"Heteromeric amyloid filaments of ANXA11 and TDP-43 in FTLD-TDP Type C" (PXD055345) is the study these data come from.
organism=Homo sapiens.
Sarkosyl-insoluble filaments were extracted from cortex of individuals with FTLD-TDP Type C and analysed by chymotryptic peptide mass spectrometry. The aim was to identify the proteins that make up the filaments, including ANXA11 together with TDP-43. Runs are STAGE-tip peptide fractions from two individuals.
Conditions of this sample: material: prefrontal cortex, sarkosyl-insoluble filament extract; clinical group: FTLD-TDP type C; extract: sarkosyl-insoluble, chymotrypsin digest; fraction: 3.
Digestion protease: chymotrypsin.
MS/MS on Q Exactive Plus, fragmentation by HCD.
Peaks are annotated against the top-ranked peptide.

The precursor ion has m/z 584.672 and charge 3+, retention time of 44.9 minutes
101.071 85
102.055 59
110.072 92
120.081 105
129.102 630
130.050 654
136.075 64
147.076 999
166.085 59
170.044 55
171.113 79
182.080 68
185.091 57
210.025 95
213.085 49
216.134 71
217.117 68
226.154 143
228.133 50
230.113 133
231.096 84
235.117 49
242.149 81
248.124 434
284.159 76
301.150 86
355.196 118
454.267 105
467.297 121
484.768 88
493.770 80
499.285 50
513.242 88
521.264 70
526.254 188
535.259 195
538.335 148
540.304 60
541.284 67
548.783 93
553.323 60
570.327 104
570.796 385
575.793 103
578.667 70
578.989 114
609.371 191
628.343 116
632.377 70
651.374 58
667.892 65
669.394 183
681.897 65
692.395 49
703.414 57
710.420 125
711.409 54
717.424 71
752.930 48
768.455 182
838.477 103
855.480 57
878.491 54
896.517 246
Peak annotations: y1 +Q = 147.076; y2 +T = 248.124; b2 +KS = 216.134; b5 +PSV = 499.285; b6 +A = 570.327; b7 +V = 669.394; b8 +V = 768.455; b9 +Q = 896.517; b13++ = 632.377; b14++ +V = 681.897; b15++ +A = 717.424; y1-NH3 = 130.050; y2-H2O = 230.113; y2-NH3 = 231.096; y3-H2O = 301.150; y9-H2O = 838.477; y14-H2O++ = 667.892; y15-H2O++ = 711.409; b7-H2O = 651.374; precursor-H2O+++ = 578.667; precursor-NH3+++ = 578.989; internal VA = 171.113; internal SP = 185.091; internal PK = 226.154; internal VQ = 228.133; internal AAV = 242.149; internal PSV = 284.159; internal PSVA = 355.196; internal PSVAV = 454.267; internal PKAAV = 467.297; internal PKAAVA = 538.335; Q immonium = 101.071
Possible sequences:
1. KSPSVAVVQPKAAVAATQ: 99%
Mods: none
Calculated mass: 1750.9941 Da
Intensity explained: 58%
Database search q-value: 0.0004
Protein match: Electrogenic aspartate/glutamate antiporter SLC25A12, mitochondrial (SLC25A12, O75746)
Species: Homo sapiens